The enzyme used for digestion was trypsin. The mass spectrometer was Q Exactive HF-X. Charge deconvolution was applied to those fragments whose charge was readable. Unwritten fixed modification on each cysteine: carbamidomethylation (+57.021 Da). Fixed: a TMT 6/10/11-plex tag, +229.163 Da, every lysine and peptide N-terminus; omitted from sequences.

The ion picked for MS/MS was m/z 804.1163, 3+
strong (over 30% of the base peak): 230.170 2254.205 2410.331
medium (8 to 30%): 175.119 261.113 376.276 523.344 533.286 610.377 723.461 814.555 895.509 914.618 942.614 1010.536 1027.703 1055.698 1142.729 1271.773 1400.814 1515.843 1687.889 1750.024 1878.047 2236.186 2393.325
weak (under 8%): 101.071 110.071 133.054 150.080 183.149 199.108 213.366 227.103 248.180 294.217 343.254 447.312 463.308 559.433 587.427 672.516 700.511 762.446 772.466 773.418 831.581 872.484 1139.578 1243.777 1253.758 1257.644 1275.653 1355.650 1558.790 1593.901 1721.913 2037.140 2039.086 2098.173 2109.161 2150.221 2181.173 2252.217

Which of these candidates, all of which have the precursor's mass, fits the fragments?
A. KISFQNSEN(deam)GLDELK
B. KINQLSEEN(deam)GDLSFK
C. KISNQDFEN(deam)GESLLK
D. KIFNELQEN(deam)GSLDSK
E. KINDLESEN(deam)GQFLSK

The answer is B, KINQLSEEN(deam)GDLSFK. Matched fragment ions of the b and y series: 4 for A, 19 for B, 4 for C, 5 for D and 8 for E.

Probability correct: 0.99
Peak identities: Imm-Q 101.071 | tag ion 230.170 | b1^2 294.217 | y1 376.276 | y2 523.344 | a1 559.433 | b1 587.427 | y3 610.377 | a2 672.516 | b2 700.511 | y4 723.461 | b3 814.555 | y6 895.509 | a4 914.618 | b4 942.614 | y7 1010.536 | a5 1027.703 | b5 1055.698 | y8 1139.578 | b6 1142.729 | a7 1243.777 | b7-18 1253.758 | b7 1271.773 | y10 1355.650 | b8 1400.814 | b9 1515.843 | b11 1687.889 | precursor 2410.331